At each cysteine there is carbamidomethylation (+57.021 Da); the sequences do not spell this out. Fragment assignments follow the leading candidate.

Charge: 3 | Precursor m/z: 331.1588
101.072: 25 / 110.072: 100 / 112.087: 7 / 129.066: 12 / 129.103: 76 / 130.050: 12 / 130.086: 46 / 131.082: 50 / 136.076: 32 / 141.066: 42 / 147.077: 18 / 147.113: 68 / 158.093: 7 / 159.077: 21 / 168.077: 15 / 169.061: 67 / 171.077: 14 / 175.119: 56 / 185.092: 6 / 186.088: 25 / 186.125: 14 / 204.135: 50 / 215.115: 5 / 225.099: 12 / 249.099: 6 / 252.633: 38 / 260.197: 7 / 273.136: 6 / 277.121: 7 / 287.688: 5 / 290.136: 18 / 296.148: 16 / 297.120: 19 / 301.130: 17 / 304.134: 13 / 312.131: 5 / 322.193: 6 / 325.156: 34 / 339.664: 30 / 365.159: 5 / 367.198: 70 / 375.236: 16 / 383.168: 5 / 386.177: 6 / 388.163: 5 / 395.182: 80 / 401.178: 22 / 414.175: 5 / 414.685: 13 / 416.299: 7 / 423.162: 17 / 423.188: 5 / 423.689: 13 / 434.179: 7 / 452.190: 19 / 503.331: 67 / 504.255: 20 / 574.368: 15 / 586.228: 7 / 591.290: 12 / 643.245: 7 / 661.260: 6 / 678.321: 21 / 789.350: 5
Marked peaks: a1 = 101.072 | immonium H = 110.072 | y1-18 = 129.103 | y1-17 = 130.086 | immonium Y = 136.076 | y1 = 147.113 | a2 = 158.093 | b2-18 = 168.077 | b2-17 = 169.061 | b2 = 186.088 | y2-18 = 186.125 | y2 = 204.135 | int SH = 225.099 | y4^2+ = 252.633 | int HY-28 = 273.136 | y5^2+ = 296.148 | b3-17 = 297.120 | int HY = 301.130 | b6-18^2+ = 304.134 | int SSH = 312.131 | parent-18^3+ = 325.156 | y6^2+ = 339.664 | y3 = 367.198 | b4-18 = 383.168 | int SHY = 388.163 | y7-17^2+ = 395.182 | b4 = 401.178 | b8-18^2+ = 414.175 | y8-17^2+ = 423.689 | y4 = 504.255 | y5 = 591.290 | y6 = 678.321 | y7-17 = 789.350
First choice: QGQSSHYGK
Confidence: 0.99
Runners-up: none found
Mods: none | Precursor error: +2.7 ppm | Organism: Homo sapiens | Neutral mass: 990.455 Da | Residues the ladder does not order: Q1-G2

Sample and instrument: The sample is from Homo sapiens. Conditions of this sample: material: stimulated saliva; extract: LysC and trypsin digest; method: nano-LC C18 reversed phase, Q Exactive HF, top12 DDA HCD. Cleavage enzyme: trypsin. Fragmentation by HCD.